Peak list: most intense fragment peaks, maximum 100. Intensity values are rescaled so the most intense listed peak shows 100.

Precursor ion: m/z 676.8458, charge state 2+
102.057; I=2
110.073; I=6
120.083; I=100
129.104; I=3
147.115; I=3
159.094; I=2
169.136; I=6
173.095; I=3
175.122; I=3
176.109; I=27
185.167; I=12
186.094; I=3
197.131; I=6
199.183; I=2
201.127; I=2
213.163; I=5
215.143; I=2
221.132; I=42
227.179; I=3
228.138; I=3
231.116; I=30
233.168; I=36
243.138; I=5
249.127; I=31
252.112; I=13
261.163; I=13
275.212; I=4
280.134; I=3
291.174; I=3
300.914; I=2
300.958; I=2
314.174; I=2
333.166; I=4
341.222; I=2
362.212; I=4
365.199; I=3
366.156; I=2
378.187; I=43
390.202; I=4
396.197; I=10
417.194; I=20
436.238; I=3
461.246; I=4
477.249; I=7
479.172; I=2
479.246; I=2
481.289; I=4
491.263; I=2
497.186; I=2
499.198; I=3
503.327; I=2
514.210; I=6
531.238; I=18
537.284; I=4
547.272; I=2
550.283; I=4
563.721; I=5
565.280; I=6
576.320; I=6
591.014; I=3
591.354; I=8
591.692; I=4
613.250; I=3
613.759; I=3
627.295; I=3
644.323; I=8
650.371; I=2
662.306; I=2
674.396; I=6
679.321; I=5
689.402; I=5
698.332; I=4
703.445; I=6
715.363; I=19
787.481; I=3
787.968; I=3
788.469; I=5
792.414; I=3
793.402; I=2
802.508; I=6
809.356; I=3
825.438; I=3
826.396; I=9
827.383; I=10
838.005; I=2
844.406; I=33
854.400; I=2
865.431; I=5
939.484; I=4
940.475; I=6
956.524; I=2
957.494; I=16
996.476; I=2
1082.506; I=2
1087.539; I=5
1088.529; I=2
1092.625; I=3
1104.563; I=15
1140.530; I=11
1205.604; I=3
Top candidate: FTFIEAINHNF
Estimated confidence: 0.99
Modifications: none; Error: +15.5 ppm; Share of listed intensity explained: 67%; Neutral mass: 1351.677 Da; Residues whose order the peaks leave open: N10-F11
Peaks accounted for: 120.083 = imm. F, 378.187 = b(3)-H2O, 221.132 = a(2), 233.168 = internal FI-CO, 844.406 = y(7), 249.127 = b(2), 231.116 = b(2)-H2O, 417.194 = y(3), 715.363 = y(6), 531.238 = y(4), 957.494 = y(8), 1104.563 = y(9), 261.163 = internal FI, 252.112 = internal NH, 827.383 = y(7)-NH3, 396.197 = b(3), 826.396 = y(7)-H2O, 644.323 = y(5), 514.210 = y(4)-NH3, 110.073 = imm. H, 243.138 = internal IE, 1087.539 = y(9)-NH3, 461.246 = internal FIEA, 698.332 = y(6)-NH3, 939.484 = y(8)-H2O, 362.212 = internal TFI, 537.284 = b(9) 2+, 280.134 = y(2), 1205.604 = y(10), 436.238 = internal AINH, 627.295 = y(5)-NH3, 365.199 = internal INH, 228.138 = internal IN, 366.156 = internal NHN, 479.246 = y(8) 2+, 215.143 = internal IE-CO, 314.174 = internal IEA, 102.057 = imm. E

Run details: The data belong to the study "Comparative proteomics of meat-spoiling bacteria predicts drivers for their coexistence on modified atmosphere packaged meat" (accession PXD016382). Recorded for this sample: material: bacterial cells; medium: meat simulation medium; time: exponential growth phase. The sample was digested using trypsin. Note that the data were acquired on Q Exactive HF-X with HCD fragmentation.